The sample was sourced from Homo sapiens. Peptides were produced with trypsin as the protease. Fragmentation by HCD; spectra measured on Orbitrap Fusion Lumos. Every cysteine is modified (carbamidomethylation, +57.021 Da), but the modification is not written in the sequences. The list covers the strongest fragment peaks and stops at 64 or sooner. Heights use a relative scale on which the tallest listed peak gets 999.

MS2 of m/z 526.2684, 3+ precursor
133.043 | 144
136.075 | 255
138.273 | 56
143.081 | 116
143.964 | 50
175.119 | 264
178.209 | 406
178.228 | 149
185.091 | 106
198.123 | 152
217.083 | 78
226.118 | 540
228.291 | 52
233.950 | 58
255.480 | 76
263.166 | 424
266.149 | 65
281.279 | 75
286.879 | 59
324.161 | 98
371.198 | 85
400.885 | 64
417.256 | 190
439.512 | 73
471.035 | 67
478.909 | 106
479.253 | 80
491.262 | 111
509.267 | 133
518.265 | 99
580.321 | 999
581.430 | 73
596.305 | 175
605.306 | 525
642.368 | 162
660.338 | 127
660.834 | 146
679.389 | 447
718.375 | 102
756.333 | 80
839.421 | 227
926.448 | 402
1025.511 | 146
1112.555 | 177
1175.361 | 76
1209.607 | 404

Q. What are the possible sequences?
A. AAPQPSVSCVYK[GG]R, probability 99%

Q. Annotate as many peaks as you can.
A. 580.321 [y3], 226.118 [internal PQ], 605.306 [y9(2+)], 679.389 [y4], 1209.607 [y9], 926.448 [y6], 175.119 [y1], 136.075 [immonium Y], 839.421 [y5], 417.256 [y2], 1112.555 [y8], 596.305 [y9-H2O(2+)], 198.123 [internal PQ-CO], 1025.511 [y7], 660.834 [y10-H2O(2+) isotope], 133.043 [immonium C(cam)], 660.338 [y10-H2O(2+)], 143.081 [b2], 478.909 [y11(3+)], 185.091 [internal PS]